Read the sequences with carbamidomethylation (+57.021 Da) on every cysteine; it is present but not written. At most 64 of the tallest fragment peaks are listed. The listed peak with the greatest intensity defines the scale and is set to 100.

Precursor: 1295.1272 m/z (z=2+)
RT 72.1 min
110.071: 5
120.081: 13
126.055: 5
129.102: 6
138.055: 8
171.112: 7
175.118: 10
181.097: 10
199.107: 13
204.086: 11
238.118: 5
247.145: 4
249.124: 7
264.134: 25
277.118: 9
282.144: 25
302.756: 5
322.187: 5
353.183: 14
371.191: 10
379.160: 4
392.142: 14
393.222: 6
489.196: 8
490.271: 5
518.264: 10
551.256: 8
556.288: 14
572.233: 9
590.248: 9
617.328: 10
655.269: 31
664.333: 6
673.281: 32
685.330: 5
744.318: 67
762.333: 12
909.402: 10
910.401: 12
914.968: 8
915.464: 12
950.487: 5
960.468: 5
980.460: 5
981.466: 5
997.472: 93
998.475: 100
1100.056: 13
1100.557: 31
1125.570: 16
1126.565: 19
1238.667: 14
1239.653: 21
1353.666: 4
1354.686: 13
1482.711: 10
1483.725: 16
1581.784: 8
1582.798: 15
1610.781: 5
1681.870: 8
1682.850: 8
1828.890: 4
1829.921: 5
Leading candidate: (fo)-TFDPTTAFVVEDLKPNTEYAFR (90%)
Mods: formylation on the N-terminus; Chemical formula: C119H173N27O38; Error: -1.4 ppm; Share of listed intensity explained: 66%; Backbone bonds with an ion: 17 of 21; Order not shown by the fragments: T1-F2, T6-A7, P15-T17
Explained peaks: 175.118 y1, 322.187 y2, 393.222 y3, 556.288 y4, 685.330 y5, 997.472 y8, 1125.570 y9, 1238.667 y10, 1353.666 y11, 1482.711 y12, 1581.784 y13, 277.118 b2, 392.142 b3, 489.196 b4, 590.248 b5, 762.333 b7, 909.402 b8, 980.460 y8-NH3, 572.233 b5-H2O, 673.281 b6-H2O, 744.318 b7-H2O, 249.124 a2, 171.112 int PT-CO, 181.097 int PT-H2O, 199.107 int PT, 247.145 int FV, 371.191 int PTTA, 518.264 int PTTAF, 617.328 int PTTAFV, 120.081 imm F, 910.401 b8 iso1, 981.466 y8-NH3 iso1, 998.475 y8 iso1, 1126.565 y9 iso1, 1483.725 y12 iso1

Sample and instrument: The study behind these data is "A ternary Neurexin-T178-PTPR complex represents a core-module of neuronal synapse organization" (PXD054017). Organisms in this study: Mus musculus and Rattus norvegicus. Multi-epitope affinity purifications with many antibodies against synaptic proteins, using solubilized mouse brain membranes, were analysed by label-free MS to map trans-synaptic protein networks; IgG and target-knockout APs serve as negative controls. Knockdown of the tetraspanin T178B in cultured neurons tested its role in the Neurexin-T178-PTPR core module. Proteolytic enzyme: trypsin.